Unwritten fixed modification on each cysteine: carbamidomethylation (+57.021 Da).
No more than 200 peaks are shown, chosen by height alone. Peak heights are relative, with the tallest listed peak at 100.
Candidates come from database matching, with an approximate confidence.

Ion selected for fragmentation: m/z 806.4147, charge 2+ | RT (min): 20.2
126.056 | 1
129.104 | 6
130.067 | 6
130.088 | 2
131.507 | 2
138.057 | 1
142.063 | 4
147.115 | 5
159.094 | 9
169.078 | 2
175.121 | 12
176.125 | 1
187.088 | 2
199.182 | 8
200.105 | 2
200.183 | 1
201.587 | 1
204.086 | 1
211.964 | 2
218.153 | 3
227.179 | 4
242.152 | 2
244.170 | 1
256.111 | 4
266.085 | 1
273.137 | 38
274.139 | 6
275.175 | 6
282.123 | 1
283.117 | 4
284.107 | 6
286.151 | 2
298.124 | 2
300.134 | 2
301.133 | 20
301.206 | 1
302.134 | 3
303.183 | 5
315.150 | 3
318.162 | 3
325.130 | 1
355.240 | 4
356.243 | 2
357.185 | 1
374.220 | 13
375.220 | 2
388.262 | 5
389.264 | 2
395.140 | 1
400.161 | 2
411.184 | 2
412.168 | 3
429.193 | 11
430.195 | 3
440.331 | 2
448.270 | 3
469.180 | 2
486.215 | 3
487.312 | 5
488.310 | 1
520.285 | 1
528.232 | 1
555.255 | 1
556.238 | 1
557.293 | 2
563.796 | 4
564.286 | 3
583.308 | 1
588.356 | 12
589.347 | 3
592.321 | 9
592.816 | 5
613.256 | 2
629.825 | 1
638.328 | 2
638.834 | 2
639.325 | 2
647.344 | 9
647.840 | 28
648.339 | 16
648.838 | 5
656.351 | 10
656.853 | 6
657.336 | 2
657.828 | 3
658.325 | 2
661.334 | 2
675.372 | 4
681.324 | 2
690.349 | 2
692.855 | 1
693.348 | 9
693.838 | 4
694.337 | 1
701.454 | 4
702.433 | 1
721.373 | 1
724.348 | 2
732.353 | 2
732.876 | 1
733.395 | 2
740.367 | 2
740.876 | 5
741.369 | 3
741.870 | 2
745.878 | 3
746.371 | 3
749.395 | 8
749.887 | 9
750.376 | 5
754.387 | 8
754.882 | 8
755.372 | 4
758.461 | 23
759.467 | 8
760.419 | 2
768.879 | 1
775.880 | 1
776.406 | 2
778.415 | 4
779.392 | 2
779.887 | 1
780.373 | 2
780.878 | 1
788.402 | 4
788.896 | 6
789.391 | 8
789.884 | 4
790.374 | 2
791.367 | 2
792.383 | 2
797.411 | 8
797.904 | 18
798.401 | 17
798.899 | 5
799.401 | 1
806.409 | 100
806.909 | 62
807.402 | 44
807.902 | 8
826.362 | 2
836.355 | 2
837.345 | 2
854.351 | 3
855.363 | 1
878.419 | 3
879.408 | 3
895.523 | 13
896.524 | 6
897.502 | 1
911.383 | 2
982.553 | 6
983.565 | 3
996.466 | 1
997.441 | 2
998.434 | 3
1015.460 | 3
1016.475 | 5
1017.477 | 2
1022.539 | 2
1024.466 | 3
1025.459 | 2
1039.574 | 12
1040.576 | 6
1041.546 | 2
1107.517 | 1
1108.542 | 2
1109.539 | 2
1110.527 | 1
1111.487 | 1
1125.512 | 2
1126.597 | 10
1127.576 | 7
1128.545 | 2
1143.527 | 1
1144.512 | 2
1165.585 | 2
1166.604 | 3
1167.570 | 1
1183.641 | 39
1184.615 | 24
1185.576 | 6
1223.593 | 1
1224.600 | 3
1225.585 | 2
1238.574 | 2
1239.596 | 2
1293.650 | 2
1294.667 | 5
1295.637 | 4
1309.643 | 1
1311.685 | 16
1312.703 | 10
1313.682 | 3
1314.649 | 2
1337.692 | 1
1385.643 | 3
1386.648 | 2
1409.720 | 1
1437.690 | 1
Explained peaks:
175.121 → y1 +R
303.183 → y2 +Q
374.220 → y3 +A
487.312 → y4 +I
588.356 → y5 +T
758.461 → y7 +GL
895.523 → y8 +H
448.270 → y8²⁺
982.553 → y9 +S
1039.574 → y10 +G
520.285 → y10²⁺
1126.597 → y11 +S
1183.641 → y12 +G
592.321 → y12²⁺
1311.685 → y13 +Q
656.351 → y13²⁺
749.395 → y14²⁺ +W
301.133 → b2 +NW
429.193 → b3 +Q
486.215 → b4 +G
854.351 → b8
911.383 → b9 +G
1024.466 → b10 +L
1125.512 → b11 +T
1309.643 → b13 +IA
1437.690 → b14 +Q
286.151 → y2-NH3
1022.539 → y10-NH3
1166.604 → y12-NH3
583.308 → y12-H2O²⁺
1294.667 → y13-NH3
647.344 → y13-H2O²⁺
647.840 → y13-NH3²⁺
740.876 → y14-NH3²⁺
283.117 → b2-H2O
284.107 → b2-NH3
411.184 → b3-H2O
412.168 → b3-NH3
469.180 → b4-NH3
836.355 → b8-H2O
837.345 → b8-NH3
1107.517 → b11-H2O
273.137 → a2
797.411 → precursor-H2O²⁺
797.904 → precursor-NH3²⁺
806.409 → precursor²⁺
200.105 → internal AQ
282.123 → internal GSH
315.150 → internal WQ
159.094 → Imm-W
176.125 → y1 M+1
274.139 → a2 M+1
302.134 → b2 M+1
375.220 → y3 M+1
430.195 → b3 M+1
488.310 → y4 M+1
648.339 → y13-NH3²⁺ M+1
648.838 → y13-NH3²⁺ M+2
656.853 → y13²⁺ M+1
759.467 → y7 M+1
798.401 → precursor-NH3²⁺ M+1
798.899 → precursor-NH3²⁺ M+2
799.401 → precursor-NH3²⁺ M+3
806.909 → precursor²⁺ M+1
896.524 → y8 M+1
983.565 → y9 M+1
1040.576 → y10 M+1
Match: NWQGSGSHGLTIAQR [almost certain]
Modified residues: none
Theoretical neutral mass: 1610.7914 Da
Bond coverage: 14 of 14
Protein match: Neuroblast differentiation-associated protein AHNAK (AHNAK, Q09666)
Species: Homo sapiens
Specificity: one end was not made by the enzyme
Stretches of unproven order: none

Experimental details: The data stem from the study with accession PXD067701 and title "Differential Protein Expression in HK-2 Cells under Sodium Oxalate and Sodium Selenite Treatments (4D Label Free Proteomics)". The sample was taken from Homo sapiens. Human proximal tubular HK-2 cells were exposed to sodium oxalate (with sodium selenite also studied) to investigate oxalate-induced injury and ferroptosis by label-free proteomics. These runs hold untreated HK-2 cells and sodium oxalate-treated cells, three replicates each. Urea lysis, FASP trypsin digestion; nanoLC (EASY nLC 1200, 30 cm C18, 150 min gradient) on Q Exactive HF-X, data-dependent acquisition, HCD top 60. Experimental condition: strain: HK-2; material: cells; treatment: sodium oxalate. Digest: trypsin. Ions fragmented via HCD.